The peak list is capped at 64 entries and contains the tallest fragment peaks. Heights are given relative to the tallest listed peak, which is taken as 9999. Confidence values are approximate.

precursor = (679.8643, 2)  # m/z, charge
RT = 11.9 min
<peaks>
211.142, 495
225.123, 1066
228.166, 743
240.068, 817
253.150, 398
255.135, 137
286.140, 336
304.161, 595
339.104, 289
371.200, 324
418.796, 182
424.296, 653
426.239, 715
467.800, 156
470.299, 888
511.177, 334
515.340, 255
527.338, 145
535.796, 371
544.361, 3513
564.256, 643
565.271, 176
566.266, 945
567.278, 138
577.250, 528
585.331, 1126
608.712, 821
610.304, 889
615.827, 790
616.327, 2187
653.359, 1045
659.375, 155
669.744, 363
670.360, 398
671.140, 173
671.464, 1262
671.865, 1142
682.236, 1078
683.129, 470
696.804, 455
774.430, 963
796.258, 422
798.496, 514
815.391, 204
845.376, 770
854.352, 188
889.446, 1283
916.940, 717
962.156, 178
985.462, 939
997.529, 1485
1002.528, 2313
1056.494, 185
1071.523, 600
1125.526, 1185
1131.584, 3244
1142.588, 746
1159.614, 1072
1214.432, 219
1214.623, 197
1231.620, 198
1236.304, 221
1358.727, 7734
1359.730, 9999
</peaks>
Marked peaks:
211.142,b2-NH3
470.299,b4
527.338,y4-NH3
544.361,y4
585.331,b5
615.827,y10 2+
659.375,y5
774.430,y6
815.391,b7
889.446,y7
1002.528,y8
1071.523,b9
1131.584,y9
Possible identities: {"KVEIDDDQKLR": "99%"}
PTMs: none
Formula: C57H99N17O21
Calculated mass: 1357.7201 Da
Error: -4.5 ppm
Intensity explained: 25%
Bond coverage: 8 of 10
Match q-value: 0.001
Species: Triticum aestivum

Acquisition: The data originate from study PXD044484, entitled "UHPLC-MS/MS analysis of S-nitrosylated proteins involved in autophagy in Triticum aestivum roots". Taxon: Triticum aestivum. Recorded for this sample: strain: Kazanskaya Yubileinaya; material: root tips; extract: water-soluble proteins, in-gel trypsin digest of excised gel band. The sample was digested using trypsin. The instrument used was timsTOF Pro 2.